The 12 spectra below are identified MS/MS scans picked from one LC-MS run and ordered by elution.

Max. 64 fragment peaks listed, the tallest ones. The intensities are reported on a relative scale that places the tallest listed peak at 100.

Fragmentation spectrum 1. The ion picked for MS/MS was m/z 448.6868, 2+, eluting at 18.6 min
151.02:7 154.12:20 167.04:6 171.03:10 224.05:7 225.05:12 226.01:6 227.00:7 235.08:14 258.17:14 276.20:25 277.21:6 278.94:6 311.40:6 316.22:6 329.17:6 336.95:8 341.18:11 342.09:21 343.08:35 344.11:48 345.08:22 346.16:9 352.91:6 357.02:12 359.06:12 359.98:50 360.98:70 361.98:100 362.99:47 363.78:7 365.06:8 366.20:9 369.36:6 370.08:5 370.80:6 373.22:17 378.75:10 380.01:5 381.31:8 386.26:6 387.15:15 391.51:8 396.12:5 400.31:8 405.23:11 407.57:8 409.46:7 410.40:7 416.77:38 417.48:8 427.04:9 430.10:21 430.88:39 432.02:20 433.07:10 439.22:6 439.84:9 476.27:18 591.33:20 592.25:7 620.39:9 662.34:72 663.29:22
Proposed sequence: SM[Oxidation]ADAEEK
Assignment confidence: highly likely, 90%
Other contenders: none
Mass error: -0.3 ppm; Explained intensity: 20%; Bonds covered: 5 of 7; Residues whose order the peaks leave open: S1-M2, E7-K8
Assigned peaks: b2 (235.08), y2-H2O (258.17), y2 (276.20), y3 (405.23), precursor-H2O^2 (439.84), y4 (476.27), y5 (591.33), y5 M+1 (592.25), y6 (662.34), y6 M+1 (663.29)

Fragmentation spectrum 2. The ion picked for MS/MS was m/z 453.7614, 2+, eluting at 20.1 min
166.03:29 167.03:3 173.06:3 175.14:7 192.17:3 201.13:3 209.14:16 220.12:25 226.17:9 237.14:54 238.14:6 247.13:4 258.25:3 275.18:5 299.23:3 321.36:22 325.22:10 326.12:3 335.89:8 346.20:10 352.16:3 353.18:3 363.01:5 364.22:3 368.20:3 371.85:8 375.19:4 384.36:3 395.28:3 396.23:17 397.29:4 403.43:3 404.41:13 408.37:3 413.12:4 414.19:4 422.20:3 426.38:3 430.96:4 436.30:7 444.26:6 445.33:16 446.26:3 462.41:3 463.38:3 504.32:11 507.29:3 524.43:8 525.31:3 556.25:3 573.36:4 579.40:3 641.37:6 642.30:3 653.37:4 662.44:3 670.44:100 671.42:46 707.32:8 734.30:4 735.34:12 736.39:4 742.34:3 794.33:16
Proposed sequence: VHPQVAQK
Assignment confidence: almost certain, 99%
Other contenders: none
Mass error: -0.1 ppm; Explained intensity: 46%; Bonds covered: 6 of 7; Residues whose order the peaks leave open: Q7-K8
Assigned peaks: a2 (209.14), b2 (237.14), y2 (275.18), y6^2 (335.89), y3 (346.20), y7^2 (404.41), b4-H2O (444.26), b4 (462.41), y5 (573.36), y6-NH3 (653.37), y6 (670.44), y6 M+1 (671.42), b7-H2O (742.34)

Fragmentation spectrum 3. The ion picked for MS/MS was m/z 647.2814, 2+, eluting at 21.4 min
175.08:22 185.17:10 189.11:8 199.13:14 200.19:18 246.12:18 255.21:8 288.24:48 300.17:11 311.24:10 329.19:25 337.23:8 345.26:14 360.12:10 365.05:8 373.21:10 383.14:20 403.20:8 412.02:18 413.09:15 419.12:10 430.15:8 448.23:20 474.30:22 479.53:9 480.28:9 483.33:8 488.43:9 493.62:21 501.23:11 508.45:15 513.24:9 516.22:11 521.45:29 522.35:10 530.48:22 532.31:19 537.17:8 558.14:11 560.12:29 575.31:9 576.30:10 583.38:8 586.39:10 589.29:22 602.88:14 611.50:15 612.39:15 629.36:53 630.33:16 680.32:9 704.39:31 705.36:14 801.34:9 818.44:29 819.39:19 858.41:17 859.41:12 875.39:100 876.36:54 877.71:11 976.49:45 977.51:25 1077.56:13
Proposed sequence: ESTTGNDDEVAR
Assignment confidence: almost certain, 99%
Other contenders: none
Mass error: +0.2 ppm; Explained intensity: 45%; Bonds covered: 10 of 11; Residues whose order the peaks leave open: E1-S2
Assigned peaks: y1 (175.08), a2 (189.11), b2-H2O (199.13), y2 (246.12), b3-H2O (300.17), y3 (345.26), b4 (419.12), a5 (448.23), y4 (474.30), y5 (589.29), y6 (704.39), y7-NH3 (801.34), y7 (818.44), y7 M+1 (819.39), y8-NH3 (858.41), y8-NH3 M+1 (859.41), y8 (875.39), y8 M+1 (876.36), y9 (976.49), y9 M+1 (977.51), y10 (1077.56)

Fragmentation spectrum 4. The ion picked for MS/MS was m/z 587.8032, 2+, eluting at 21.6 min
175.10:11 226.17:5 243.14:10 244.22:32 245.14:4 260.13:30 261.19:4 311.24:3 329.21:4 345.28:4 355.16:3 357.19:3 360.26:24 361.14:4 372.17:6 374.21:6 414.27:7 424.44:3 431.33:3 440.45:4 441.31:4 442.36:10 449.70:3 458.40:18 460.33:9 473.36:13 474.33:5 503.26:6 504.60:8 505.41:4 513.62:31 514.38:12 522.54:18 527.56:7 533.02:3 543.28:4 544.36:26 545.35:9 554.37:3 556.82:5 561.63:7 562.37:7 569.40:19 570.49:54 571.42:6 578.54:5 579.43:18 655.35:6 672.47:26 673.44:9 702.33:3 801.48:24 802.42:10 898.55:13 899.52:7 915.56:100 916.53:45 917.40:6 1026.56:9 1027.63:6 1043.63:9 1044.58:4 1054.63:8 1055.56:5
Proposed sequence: MQNEQAIGKR
Assignment confidence: almost certain, 99%
Other contenders: none
Mass error: -0.5 ppm; Explained intensity: 59%; Bonds covered: 8 of 9; Residues whose order the peaks leave open: G8-K9
Assigned peaks: y1 (175.10), b2-NH3 (243.14), b2 (260.13), b3-NH3 (357.19), y3 (360.26), y3 M+1 (361.14), b3 (374.21), y8^2 (458.40), y4 (473.36), y4 M+1 (474.33), b4 (503.26), y9^2 (522.54), y5 (544.36), y5 M+1 (545.35), y6-NH3 (655.35), y6 (672.47), y6 M+1 (673.44), b6 (702.33), y7 (801.48), y7 M+1 (802.42), y8-NH3 (898.55), y8-NH3 M+1 (899.52), y8 (915.56), y8 M+1 (916.53), y9-NH3 (1026.56), y9-NH3 M+1 (1027.63), y9 (1043.63), y9 M+1 (1044.58)

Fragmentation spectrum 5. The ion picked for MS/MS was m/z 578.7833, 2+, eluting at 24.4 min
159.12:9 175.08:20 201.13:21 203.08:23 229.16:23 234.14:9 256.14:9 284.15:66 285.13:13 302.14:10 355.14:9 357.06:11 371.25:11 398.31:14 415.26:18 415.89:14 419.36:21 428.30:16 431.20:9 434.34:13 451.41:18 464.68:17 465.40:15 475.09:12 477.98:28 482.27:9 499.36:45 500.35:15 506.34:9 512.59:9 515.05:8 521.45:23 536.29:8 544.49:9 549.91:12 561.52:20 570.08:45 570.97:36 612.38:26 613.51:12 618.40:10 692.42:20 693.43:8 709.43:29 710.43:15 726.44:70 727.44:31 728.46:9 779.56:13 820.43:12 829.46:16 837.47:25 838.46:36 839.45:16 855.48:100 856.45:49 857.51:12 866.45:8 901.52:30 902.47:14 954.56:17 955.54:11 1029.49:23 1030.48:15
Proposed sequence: DSVENLTNHK
Assignment confidence: almost certain, 99%
Other contenders: none
Mass error: +0.0 ppm; Explained intensity: 58%; Bonds covered: 7 of 9; Residues whose order the peaks leave open: N8-K10
Assigned peaks: a2 (175.08), b2 (203.08), y2 or b3-H2O (284.15), b3 (302.14), y3 (398.31), y7^2 (428.30), b4 (431.20), y8^2 (477.98), y4-NH3 (482.27), y4 (499.36), y4 M+1 (500.35), y9^2 (521.45), precursor-H2O^2 (570.08), y5 (612.38), y5 M+1 (613.51), y6-NH3 (709.43), y6-NH3 M+1 (710.43), y6 (726.44), y6 M+1 (727.44), y7-H2O (837.47), y7-NH3 (838.46), y7-NH3 M+1 (839.45), y7 (855.48), y7 M+1 (856.45), y8 (954.56), y8 M+1 (955.54)

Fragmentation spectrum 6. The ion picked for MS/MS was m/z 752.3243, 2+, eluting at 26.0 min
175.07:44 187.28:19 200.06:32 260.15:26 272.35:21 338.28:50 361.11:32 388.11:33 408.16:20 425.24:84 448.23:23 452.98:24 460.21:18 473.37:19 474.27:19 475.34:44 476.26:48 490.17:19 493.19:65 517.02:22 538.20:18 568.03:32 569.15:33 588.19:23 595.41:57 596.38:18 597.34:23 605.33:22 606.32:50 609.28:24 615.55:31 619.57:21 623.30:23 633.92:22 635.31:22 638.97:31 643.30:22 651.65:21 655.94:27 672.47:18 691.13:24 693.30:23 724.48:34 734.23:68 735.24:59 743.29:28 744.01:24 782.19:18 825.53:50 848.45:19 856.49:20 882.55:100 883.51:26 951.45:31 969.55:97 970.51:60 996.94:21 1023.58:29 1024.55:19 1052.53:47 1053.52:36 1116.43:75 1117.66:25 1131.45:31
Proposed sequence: SDGQM[Oxidation]SGTEGLSYR
Assignment confidence: almost certain, 99%
Other contenders: none
Mass error: +2.2 ppm; Explained intensity: 38%; Bonds covered: 10 of 13; Residues whose order the peaks leave open: S1-D2, G10-L11, Y13-R14
Assigned peaks: a2 or y1 (175.07), b3 (260.15), y2 (338.28), b4 (388.11), y3 (425.24), y5 (595.41), y5 M+1 (596.38), b6-NH3 (605.33), y12^2 (651.65), y6 (724.48), precursor-H2O^2 (743.29), y7 (825.53), y8 (882.55), y8 M+1 (883.51), y9 (969.55), y9 M+1 (970.51), y10 (1116.43)

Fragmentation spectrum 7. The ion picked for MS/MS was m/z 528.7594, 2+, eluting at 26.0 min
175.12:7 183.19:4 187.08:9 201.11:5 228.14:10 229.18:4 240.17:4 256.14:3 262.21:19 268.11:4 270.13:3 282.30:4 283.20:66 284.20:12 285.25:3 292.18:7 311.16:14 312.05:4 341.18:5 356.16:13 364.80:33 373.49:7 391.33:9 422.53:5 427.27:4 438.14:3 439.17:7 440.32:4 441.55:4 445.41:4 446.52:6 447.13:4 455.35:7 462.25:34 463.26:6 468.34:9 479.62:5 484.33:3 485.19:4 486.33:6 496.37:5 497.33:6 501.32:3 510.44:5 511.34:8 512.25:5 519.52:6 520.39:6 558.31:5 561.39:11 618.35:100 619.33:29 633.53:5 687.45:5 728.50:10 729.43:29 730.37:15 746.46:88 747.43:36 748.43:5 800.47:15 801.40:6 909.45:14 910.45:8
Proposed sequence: FYQGVAESR
Assignment confidence: almost certain, 99%
Other contenders: none
Mass error: +0.6 ppm; Explained intensity: 67%; Bonds covered: 8 of 8; Residues whose order the peaks leave open: none
Assigned peaks: y1 (175.12), y2 (262.21), a2 (283.20), b2 (311.16), y7-H2O^2 (364.80), y3 (391.33), b3 (439.17), y4 (462.25), y4 M+1 (463.26), b4 (496.37), y5 (561.39), y6 (618.35), y6 M+1 (619.33), y7-NH3 (729.43), y7-NH3 M+1 (730.37), y7 (746.46), y7 M+1 (747.43), y8 (909.45), y8 M+1 (910.45)

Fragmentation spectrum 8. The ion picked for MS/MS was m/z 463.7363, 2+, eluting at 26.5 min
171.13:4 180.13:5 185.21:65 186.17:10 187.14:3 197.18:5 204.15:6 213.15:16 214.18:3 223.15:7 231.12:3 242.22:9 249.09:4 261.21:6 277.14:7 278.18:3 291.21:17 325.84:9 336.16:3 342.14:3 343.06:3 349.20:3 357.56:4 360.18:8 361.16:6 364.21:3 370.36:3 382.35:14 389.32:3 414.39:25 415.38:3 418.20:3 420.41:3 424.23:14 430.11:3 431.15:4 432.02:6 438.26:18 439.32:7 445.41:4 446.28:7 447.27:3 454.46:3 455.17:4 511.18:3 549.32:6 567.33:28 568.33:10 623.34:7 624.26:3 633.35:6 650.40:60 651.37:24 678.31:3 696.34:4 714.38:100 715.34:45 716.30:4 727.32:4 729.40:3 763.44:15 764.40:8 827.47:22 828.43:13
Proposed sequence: VIM[Oxidation]EFSGK
Assignment confidence: almost certain, 99%
Other contenders: none
Mass error: +0.2 ppm; Explained intensity: 55%; Bonds covered: 6 of 7; Residues whose order the peaks leave open: G7-K8
Assigned peaks: a2 (185.21), y2 (204.15), b2 (213.15), y3 (291.21), b3-H2O (342.14), b3 (360.18), y7^2 (414.39), y4 (438.26), y4 M+1 (439.32), y5-H2O (549.32), y5 (567.33), y5 M+1 (568.33), y6-H2O (696.34), y6 (714.38), y6 M+1 (715.34), y7 (827.47), y7 M+1 (828.43)

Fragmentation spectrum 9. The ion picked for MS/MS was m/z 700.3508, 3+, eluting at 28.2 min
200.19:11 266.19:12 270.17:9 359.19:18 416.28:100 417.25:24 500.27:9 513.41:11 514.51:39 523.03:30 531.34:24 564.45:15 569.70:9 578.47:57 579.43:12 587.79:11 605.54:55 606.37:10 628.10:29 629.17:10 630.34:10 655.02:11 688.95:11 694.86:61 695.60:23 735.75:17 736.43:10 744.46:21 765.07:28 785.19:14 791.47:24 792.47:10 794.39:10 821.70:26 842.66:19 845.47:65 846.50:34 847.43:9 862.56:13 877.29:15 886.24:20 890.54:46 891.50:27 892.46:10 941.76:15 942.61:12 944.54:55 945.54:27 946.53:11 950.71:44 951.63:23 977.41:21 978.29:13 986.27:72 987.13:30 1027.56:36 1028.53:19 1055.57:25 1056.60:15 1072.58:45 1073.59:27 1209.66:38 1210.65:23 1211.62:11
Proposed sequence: KAEELGYVHQVTNVDGPDK
Assignment confidence: almost certain, 99%
Other contenders: none
Mass error: -1.2 ppm; Explained intensity: 73%; Bonds covered: 16 of 18; Residues whose order the peaks leave open: P17-K19
Assigned peaks: b2 (200.19), y5^2 (266.19), y3 (359.19), y4 (416.28), y4 M+1 (417.25), b9^2 (514.51), y5 (531.34), b10^2 (578.47), y11^2 (605.54), b11^2 (628.10), y6 (630.34), y12^2 (655.02), y13^2 (736.43), y7 (744.46), y14^2 (765.07), b14^2 (785.19), b7 (791.47), b7 M+1 (792.47), y15^2 (821.70), b15^2 (842.66), y8 (845.47), y8 M+1 (846.50), y16^2 (886.24), b8 (890.54), b8 M+1 (891.50), y9 (944.54), y9 M+1 (945.54), y17^2 (950.71), y18^2 (986.27), b9 (1027.56), b9 M+1 (1028.53), y10-NH3 (1055.57), y10-NH3 M+1 (1056.60), y10 (1072.58), y10 M+1 (1073.59), y11 (1209.66), y11 M+1 (1210.65)

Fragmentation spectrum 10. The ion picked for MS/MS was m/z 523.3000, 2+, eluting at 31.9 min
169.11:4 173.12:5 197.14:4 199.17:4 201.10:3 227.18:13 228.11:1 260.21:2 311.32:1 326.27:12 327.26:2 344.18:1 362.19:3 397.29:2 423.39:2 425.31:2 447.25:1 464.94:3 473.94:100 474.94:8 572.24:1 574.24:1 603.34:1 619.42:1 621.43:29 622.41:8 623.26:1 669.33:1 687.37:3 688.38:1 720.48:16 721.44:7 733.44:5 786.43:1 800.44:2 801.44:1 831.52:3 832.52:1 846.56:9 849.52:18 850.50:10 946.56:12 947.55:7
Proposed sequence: VPEVPTYIK
Assignment confidence: almost certain, 99%
Other contenders: none
Mass error: -0.1 ppm; Explained intensity: 76%; Bonds covered: 6 of 8; Residues whose order the peaks leave open: P5-T6, I8-K9
Assigned peaks: a2 (169.11), b2 (197.14), y2 (260.21), b3 (326.27), y3 (423.39), b4 (425.31), y8-H2O^2 (464.94), y8^2 (473.94), y5 (621.43), y5 M+1 (622.41), y6 (720.48), y6 M+1 (721.44), b7 (786.43), y7-H2O (831.52), y7 (849.52), y7 M+1 (850.50), y8 (946.56), y8 M+1 (947.55)

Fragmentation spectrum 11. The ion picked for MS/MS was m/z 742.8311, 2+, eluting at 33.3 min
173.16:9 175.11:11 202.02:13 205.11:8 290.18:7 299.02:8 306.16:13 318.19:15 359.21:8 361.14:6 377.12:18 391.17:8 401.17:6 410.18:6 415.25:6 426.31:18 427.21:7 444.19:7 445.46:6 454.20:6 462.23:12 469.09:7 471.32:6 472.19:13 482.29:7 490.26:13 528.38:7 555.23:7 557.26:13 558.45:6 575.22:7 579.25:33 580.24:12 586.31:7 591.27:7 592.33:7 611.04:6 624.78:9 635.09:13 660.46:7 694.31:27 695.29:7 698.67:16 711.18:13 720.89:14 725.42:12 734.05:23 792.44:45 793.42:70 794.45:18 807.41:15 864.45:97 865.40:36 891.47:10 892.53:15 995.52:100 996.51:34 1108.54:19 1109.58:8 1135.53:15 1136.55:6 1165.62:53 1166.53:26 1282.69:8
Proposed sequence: TAM[Oxidation]GLMGLDSGEMR
Assignment confidence: almost certain, 99%
Other contenders: none
Mass error: +0.5 ppm; Explained intensity: 55%; Bonds covered: 10 of 13; Residues whose order the peaks leave open: T1-A2, S10-E12
Assigned peaks: b2 (173.16), y1 (175.11), y2 (306.16), b4-H2O (359.21), b4 (377.12), a5 (462.23), b5-H2O (472.19), b5 (490.26), y5 (579.25), y5 M+1 (580.24), b7-H2O (660.46), y6 (694.31), y6 M+1 (695.29), precursor-H2O^2 (734.05), y7 (807.41), y8 (864.45), y8 M+1 (865.40), y9 (995.52), y9 M+1 (996.51), y10 (1108.54), y10 M+1 (1109.58), y11 (1165.62), y11 M+1 (1166.53)

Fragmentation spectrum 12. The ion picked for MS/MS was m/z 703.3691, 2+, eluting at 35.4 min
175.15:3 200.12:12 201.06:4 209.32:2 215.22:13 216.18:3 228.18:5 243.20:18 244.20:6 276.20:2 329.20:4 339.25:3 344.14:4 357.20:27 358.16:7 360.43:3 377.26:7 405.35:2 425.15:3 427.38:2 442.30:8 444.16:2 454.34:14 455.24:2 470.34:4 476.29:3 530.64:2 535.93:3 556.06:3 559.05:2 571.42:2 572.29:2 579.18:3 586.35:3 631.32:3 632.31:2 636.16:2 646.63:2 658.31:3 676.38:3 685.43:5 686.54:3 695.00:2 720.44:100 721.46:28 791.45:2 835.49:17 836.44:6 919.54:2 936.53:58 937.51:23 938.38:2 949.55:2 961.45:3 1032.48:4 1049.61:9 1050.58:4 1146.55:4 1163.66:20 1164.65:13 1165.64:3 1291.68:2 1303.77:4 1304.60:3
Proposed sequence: LENITDPFVTTR
Assignment confidence: almost certain, 99%
Other contenders: none
Mass error: -0.9 ppm; Explained intensity: 74%; Bonds covered: 9 of 11; Residues whose order the peaks leave open: L1-E2, P7-F8
Assigned peaks: y1 (175.15), a2 (215.22), b2 (243.20), y2 (276.20), a3 (329.20), b3-H2O (339.25), b3 (357.20), b3 M+1 (358.16), y3 (377.26), a4 (442.30), b4 (470.34), y4 (476.29), b5 (571.42), y6 (720.44), y6 M+1 (721.46), y7 (835.49), y7 M+1 (836.44), y8-NH3 (919.54), y8 (936.53), y8 M+1 (937.51), y9 (1049.61), y9 M+1 (1050.58), y10-NH3 (1146.55), y10 (1163.66), y10 M+1 (1164.65)

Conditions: Experimental condition: organism: enrichment culture (Acetobacterium wieringae and Comamonas sp.); material: cells; medium: H2/bicarbonate minimal medium; treatment: isoprene; time: 10 days. Proteins were proteolysed with trypsin. Instrument: Orbitrap Fusion Lumos, HCD. Fragment masses are of low resolution, good to about 0.5 m/z.